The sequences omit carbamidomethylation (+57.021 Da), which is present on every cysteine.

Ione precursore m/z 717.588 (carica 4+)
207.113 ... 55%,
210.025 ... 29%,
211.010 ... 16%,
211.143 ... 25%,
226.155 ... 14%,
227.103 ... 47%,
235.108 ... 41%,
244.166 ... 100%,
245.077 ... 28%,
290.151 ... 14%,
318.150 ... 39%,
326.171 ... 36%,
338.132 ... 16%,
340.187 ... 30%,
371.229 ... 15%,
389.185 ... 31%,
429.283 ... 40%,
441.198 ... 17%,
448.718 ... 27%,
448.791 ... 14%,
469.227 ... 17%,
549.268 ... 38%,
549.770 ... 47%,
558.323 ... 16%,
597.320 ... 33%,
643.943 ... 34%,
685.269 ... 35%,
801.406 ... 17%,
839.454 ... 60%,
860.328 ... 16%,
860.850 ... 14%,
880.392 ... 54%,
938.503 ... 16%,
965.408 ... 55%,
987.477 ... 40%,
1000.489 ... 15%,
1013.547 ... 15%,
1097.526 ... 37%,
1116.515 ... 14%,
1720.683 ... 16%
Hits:
1. LKEPEIEVPLDDEDEEGENEEGKPK - 0.90
Formula: C121H191N29O51
Explained intensity: 49%
Backbone bonds with an ion: 11 of 24
Source protein: Transcription initiation factor TFIID subunit 5 (TAF5, Q15542)
Location: 377-401
Observed mass: 2866.323 Da
Order not fixed by the main ion series: L1-E3, P4-E5, I6-E7, P9-L10, D11-E15, G17-E18, N19-E20, G22-K23, P24-K25
Ions assigned: y2 = 244.166; b7 = 839.454; y17^2 = 965.408; y9 = 987.477; y4 = 429.283; EVP internal = 326.171; PLDDED internal = 685.269; y17^3 = 643.943; b5 = 597.320; PEI internal = 340.187; y7 = 801.406; PLDD internal = 441.198; EPEI internal = 469.227; y5 = 558.323; y15^2 = 860.328; b8 = 938.503; b3 = 371.229; y10 = 1116.515; y2-H2O = 226.155

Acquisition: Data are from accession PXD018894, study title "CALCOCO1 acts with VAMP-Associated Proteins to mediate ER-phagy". Sampled organism(s): Homo sapiens. Sample conditions: strain: Flp-In T-REx HEK293; material: cell lysate; genotype: stable expression of EGFP-CALCOCO1; treatment: bait: EGFP-CALCOCO1; extract: GFP immunoprecipitate. Protein digestion was performed with trypsin. Precursors were fragmented using HCD; instrument: Q Exactive.